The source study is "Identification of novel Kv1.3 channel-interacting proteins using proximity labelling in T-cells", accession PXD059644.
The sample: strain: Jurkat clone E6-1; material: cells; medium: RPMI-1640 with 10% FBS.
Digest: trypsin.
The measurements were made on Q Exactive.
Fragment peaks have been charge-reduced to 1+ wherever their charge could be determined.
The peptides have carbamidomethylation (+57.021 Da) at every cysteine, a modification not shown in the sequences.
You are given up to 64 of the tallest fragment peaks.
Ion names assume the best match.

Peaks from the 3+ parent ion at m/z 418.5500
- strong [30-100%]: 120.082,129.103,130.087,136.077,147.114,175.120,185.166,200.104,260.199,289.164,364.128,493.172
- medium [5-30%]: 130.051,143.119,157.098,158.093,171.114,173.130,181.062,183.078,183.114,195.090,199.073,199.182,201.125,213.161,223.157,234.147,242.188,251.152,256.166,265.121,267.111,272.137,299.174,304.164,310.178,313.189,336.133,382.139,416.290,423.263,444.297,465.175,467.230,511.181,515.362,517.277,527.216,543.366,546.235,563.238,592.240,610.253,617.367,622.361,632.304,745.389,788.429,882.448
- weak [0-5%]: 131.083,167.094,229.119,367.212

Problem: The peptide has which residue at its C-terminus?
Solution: The residue is lysine (K).

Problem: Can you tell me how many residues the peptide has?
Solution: A total of 11 residues.

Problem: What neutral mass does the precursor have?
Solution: Applying (m/z − 1.00728) × 3 yields 1252.628 Da.

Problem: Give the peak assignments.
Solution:
ion	m/z
y1	147.114
y2	260.199
y4	416.290
y5	515.362
b3	382.139
b4	511.181
b5	610.253
y1-H2O	129.103
y1-NH3	130.087
y2-H2O	242.188
b3-H2O	364.128
b4-H2O	493.172
b5-H2O	592.240
int VGV	256.166

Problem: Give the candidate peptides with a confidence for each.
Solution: EDHEVEVGVLK
P(correct): 0.99